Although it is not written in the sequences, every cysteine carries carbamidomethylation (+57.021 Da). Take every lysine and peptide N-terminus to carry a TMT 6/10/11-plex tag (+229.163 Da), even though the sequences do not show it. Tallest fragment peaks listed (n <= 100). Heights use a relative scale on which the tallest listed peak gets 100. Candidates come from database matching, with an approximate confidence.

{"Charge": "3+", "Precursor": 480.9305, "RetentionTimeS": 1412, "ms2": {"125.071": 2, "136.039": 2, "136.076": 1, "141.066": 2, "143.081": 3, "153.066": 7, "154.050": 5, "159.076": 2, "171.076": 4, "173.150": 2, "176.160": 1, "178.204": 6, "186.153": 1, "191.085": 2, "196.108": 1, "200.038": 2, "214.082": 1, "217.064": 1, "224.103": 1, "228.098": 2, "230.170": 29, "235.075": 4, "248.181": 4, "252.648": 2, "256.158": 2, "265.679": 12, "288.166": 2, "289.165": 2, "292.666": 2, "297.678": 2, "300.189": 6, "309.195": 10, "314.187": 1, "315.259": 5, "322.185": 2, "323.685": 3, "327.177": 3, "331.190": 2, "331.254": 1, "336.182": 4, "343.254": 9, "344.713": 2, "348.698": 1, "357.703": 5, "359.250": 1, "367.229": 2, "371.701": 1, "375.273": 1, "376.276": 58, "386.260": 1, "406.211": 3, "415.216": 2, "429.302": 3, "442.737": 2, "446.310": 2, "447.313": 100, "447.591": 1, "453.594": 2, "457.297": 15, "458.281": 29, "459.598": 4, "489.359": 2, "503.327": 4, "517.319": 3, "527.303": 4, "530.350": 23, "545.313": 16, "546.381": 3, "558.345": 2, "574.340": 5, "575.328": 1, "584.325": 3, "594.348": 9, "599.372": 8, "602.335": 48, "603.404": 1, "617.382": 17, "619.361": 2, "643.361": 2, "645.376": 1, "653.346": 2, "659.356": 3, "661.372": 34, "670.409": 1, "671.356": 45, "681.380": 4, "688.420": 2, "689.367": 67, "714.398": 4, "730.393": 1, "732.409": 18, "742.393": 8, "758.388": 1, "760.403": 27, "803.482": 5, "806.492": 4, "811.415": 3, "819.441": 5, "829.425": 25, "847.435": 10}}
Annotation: 376.276 y1 +K, 447.313 y2 +A, 594.348 y3 +M[Oxidation], 297.678 y3++, 681.380 y4 +S, 343.254 b1 +L, 458.281 b2 +D, 545.313 b3 +S, 602.335 b4 +G, 689.367 b5 +S, 760.403 b6 +A, 847.435 b7 +S, 359.250 y1-NH3, 429.302 y2-H2O, 530.350 y3-CH4SO, 265.679 y3-CH4SO++, 289.165 y3-NH3++, 617.382 y4-CH4SO, 688.420 y5-CH4SO, 527.303 b3-H2O, 584.325 b4-H2O, 671.356 b5-H2O, 742.393 b6-H2O, 829.425 b7-H2O, 315.259 a1, 517.319 a3, 574.340 a4, 661.372 a5, 732.409 a6, 819.441 a7, 459.598 prec-CH4SO+++, 141.066 internal-SA-H2O, 159.076 internal-SA, 217.064 internal-SM[Oxidation]-H2O, 235.075 internal-SM[Oxidation], 230.170 tag ion
Best candidate: LDSGSASM[Oxidation]AK
Confidence in the match: 0.99
Modified residues: oxidation on M8
Error: +0.1 ppm
Bonds covered: 9 of 9
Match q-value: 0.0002
Measured neutral mass: 1439.770 Da

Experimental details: The sample was obtained from Mus musculus. Recorded for this sample: run type: fraction series; material: liver; genotype: Hlcs floxed; time: 24 h fasted; tmt mix: eGFP-injected control and iCre-injected Hlcs liver knockout; fraction: 2. The digesting enzyme was trypsin. Measured on Orbitrap Fusion Lumos (HCD).